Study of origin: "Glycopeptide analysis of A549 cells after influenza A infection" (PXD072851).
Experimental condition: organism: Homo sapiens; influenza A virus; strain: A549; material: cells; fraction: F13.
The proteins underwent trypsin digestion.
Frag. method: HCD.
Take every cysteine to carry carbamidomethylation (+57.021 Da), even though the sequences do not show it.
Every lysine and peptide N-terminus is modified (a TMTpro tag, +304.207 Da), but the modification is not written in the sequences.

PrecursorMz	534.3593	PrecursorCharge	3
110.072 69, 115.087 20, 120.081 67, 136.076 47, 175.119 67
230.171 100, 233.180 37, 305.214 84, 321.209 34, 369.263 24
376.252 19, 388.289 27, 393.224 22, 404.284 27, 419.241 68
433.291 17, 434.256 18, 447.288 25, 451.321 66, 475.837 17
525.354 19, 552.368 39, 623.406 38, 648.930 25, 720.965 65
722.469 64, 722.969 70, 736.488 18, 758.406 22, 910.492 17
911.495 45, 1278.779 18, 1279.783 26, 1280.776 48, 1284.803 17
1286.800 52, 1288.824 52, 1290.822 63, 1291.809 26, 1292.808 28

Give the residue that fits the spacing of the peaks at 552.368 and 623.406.
The match is alanine (A): gap 71.038, residue mass 71.037.

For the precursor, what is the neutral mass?
Take the m/z, subtract 1.00728, multiply what remains by 3, and you get 1600.056 Da.

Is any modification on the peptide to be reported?
Negative.

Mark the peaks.
451.32 -> y1, 552.37 -> y2, 623.41 -> y3, 722.47 -> y4, 376.25 -> b1, 447.29 -> b2, 525.35 -> b5 2+, 305.21 -> tag ion

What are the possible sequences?
AAKVATK 99%

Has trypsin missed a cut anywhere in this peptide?
Missed cleavage count: 1; located after K3.

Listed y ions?
y1, y2, y3 and y4.

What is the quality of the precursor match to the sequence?
m/z calculated: 534.3571. Resulting error: +4.2 ppm.

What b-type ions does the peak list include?
b1, b2 and b5.